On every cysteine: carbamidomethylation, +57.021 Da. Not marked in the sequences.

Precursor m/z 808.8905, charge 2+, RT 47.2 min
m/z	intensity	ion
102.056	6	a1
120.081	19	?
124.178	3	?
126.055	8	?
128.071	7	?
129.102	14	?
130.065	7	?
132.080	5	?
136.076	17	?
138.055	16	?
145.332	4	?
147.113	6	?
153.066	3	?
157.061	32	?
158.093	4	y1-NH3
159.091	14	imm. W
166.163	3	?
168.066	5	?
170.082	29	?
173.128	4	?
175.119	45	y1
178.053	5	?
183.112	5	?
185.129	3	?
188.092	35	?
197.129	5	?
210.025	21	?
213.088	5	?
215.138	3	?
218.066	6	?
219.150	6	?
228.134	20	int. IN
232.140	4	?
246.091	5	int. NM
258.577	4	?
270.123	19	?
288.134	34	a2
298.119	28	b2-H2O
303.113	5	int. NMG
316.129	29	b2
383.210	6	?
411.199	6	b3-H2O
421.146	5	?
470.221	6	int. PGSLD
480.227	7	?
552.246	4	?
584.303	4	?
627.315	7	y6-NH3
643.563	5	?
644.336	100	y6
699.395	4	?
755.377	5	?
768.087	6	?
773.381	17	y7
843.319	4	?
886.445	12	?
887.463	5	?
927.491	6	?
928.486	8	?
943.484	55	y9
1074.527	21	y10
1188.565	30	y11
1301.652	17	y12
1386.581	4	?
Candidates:
#1 EWINMGLEPGSLDR (almost certain, 99%)
Modifications: none; Backbone bonds with an ion: 7 of 13; Protein's organism: Homo sapiens; Observed mass: 1615.766 Da; Order not shown by the fragments: E1-W2, G6-L7, P9-D13

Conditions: Sample organism: Homo sapiens. Conditions of this sample: material: ejaculated spermatozoa. Digestion of the proteins employed trypsin. MS/MS fragmentation: HCD.